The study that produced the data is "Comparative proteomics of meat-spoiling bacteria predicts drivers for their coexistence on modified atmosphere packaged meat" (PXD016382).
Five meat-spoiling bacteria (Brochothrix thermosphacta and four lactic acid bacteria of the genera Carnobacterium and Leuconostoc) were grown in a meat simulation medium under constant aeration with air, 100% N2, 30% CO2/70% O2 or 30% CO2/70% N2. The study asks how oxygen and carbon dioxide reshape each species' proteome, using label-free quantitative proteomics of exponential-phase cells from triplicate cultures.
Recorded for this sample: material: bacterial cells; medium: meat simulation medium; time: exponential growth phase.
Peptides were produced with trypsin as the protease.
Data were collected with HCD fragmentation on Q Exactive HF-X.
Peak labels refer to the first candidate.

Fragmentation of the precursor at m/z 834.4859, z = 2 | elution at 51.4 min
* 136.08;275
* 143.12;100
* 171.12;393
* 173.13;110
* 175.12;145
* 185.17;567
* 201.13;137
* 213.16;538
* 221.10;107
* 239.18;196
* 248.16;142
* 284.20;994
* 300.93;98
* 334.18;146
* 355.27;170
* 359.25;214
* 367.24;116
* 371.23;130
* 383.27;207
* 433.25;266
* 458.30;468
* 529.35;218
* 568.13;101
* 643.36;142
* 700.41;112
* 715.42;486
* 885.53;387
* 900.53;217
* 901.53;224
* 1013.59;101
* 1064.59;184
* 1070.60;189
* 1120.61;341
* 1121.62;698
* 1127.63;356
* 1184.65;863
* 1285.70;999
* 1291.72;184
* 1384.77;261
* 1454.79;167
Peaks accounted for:
175.12	y1 +R
359.25	y3 +AL
529.35	y5 +GI
715.42	y7 +GE
885.53	y9 +GI
1013.59	y10 +Q
1070.60	y11 +G
1127.63	y12 +G
1184.65	y13 +G
1285.70	y14 +T
643.36	y14^2+
1384.77	y15 +V
171.12	b2 +VA
284.20	b3 +I
383.27	b4 +V
1121.62	b13-18
1291.72	b15-18
143.12	a2
355.27	a4
173.13	int(VT-28)
201.13	int(VT)
371.23	int(IVTG)
Likeliest peptide: VAIVTGGGQGIGEGIALR (confidence 99%)
PTMs: none | Molecular formula: C72H126N22O23 | Theoretical neutral mass: 1666.9366 Da | Precursor mass error: +12.4 ppm | Explained intensity: 64% | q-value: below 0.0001 | Measured neutral mass: 1666.957 Da
Probable second peptide in the scan: IVYGIGYSLNQPITK/2 at m/z 833.48, with b2 213.16, y2 248.16, b4 433.25, y4 458.30, y6 700.41, y8 900.53, y10 1120.61